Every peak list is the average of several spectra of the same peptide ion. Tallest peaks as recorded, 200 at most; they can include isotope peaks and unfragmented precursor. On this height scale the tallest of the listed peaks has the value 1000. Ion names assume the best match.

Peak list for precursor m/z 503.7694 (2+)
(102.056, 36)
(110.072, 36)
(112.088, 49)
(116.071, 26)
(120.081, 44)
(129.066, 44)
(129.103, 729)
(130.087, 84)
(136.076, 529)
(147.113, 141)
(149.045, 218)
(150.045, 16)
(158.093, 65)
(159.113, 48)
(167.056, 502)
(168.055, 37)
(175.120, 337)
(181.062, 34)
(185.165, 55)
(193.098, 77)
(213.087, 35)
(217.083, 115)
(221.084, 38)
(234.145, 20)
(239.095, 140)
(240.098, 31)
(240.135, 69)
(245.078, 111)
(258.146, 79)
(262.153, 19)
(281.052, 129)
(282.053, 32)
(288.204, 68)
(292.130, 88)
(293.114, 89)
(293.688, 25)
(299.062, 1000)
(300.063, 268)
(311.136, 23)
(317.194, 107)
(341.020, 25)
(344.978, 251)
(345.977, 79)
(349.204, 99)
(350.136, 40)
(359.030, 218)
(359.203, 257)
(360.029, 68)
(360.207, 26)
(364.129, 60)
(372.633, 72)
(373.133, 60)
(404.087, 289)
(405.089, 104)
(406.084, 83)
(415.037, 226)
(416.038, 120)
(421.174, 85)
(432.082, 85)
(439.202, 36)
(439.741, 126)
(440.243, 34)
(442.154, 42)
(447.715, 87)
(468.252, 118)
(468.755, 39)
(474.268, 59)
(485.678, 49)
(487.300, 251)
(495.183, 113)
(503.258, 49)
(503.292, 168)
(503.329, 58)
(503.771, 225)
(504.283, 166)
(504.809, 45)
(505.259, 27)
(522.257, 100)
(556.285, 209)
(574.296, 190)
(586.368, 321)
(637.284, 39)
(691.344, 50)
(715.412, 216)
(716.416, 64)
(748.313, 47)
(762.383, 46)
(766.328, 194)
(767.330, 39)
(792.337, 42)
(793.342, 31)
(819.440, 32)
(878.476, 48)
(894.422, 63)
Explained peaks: y1 +R 175.120, y2 +S 262.153, y3 +P 359.203, y4 +K 487.300, y5 +V 586.368, y5(2+) 293.688, y6 +E 715.412, y7 +Y 878.476, y7(2+) 439.741, y8(2+) +G 468.252, b2 +AG 129.066, b3 +Y 292.130, b4 +E 421.174, y1-17 158.093, y6-18(2+) 349.204, precursor(2+) 503.771, internal GYE 350.136, immonium E 102.056, immonium R-17 112.088, immonium Y 136.076, y3 isotope 360.207, y7(2+) isotope 440.243, y8(2+) isotope 468.755, y6 isotope 716.416
Hits: {"AGYEVKPSR": "99%"}
Molecular formula: C44H71N13O14
Matched intensity: 28%
Bond coverage: 8 of 8
Stretches of unproven order: none

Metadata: Taxon: Escherichia coli. The fragments were produced by HCD.